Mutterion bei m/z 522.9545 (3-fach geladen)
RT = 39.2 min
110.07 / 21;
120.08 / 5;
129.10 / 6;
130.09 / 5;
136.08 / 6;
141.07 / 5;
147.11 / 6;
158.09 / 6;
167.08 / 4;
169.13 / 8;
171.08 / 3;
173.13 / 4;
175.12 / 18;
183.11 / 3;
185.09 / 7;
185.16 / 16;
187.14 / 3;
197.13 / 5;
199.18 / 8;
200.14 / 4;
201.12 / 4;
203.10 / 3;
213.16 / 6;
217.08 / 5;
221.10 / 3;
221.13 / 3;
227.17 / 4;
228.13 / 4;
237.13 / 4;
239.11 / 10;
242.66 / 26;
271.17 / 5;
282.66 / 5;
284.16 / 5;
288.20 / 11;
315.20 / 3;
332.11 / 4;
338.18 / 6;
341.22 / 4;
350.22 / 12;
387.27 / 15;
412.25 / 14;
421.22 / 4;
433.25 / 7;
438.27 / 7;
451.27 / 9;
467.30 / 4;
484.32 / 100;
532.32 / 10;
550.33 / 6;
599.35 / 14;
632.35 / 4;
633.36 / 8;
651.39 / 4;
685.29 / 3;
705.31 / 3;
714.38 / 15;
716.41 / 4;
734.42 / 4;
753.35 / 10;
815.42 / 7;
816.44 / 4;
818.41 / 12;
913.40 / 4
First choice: IVHTVTTTDDPVIR
Probability correct: 0.99
Mods: none
Monoisotopic mass: 1565.8413 Da
Precursor error: +0.2 ppm
Explained intensity: 71%
Bonds covered: 11 of 13
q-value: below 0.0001
Source protein: Eukaryotic translation initiation factor 3 subunit D-1 (eIF3d1, Q9VCK0)
Organism: Drosophila melanogaster
Order not shown by the fragments: I1-V2
Fragment matches:
ion	m/z
y1	175.12
y2	288.20
y3	387.27
y4	484.32
y4 2+	242.66
y5	599.35
y6	714.38
y7	815.42
b2	213.16
b3	350.22
b4	451.27
b5	550.33
y1-NH3	158.09
y2-NH3	271.17
y4-NH3	467.30
b4-H2O	433.25
b5-H2O	532.32
b6-H2O	633.36
b7-H2O	734.42
a2	185.16
int. PV-CO	169.13
int. TV-CO	173.13
int. TV-H2O	183.11
int. TT-H2O	185.09
int. PV	197.13
int. TV	201.12
int. TT	203.10
int. TD	217.08
int. HT-H2O	221.10
int. VH	237.13
int. HT	239.11
int. TDD	332.11
int. VHT	338.18
H immonium	110.07

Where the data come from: The material is from Drosophila melanogaster. Cleaved with trypsin. Acquisition details: instrument Q Exactive, fragmentation HCD.